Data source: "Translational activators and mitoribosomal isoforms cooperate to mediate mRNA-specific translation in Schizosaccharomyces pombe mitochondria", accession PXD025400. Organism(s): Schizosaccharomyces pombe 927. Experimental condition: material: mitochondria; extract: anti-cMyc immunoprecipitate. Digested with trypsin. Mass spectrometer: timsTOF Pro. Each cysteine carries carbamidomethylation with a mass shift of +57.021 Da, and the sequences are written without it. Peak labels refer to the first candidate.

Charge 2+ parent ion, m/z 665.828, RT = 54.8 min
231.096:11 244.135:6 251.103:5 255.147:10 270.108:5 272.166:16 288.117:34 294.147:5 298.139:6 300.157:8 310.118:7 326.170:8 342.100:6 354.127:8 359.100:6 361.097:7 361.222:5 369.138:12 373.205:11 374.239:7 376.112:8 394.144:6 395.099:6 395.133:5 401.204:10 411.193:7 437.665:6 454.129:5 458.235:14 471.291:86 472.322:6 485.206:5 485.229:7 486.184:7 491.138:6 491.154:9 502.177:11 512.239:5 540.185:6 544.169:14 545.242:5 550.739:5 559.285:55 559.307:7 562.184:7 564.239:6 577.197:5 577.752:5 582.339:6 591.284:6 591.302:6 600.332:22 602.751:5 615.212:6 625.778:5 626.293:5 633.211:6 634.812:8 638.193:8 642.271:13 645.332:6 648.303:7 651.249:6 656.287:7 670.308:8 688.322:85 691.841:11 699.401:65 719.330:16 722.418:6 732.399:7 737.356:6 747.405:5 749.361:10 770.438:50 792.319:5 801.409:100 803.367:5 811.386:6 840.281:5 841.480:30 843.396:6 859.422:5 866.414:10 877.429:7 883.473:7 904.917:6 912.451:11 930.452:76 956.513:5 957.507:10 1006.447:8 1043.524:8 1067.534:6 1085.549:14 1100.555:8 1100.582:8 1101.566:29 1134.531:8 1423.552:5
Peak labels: 458.24 = y4; 559.29 = y5; 688.32 = y6; 801.41 = y7; 1043.52 = y9; 1100.56 = y10; 231.10 = b2; 288.12 = b3; 401.20 = b4; 930.45 = b9; 255.15 = y2-17; 670.31 = y6-18; 912.45 = y8-18; 270.11 = b3-18; 512.24 = b5-18; 373.21 = a4; 300.16 = internal EGL
Best match: TEGLELETGEPR [secure, 99%]
Bond coverage: 8 of 11; Taxon: Schizosaccharomyces pombe
Further peaks fit a co-eluting peptide: DMEDAAVEPINK [z=2] - 374.24 = y3; 471.29 = y4; 562.18 = b5; 600.33 = y5; 699.40 = y6; 770.44 = y7; 841.48 = y8; 1085.55 = y10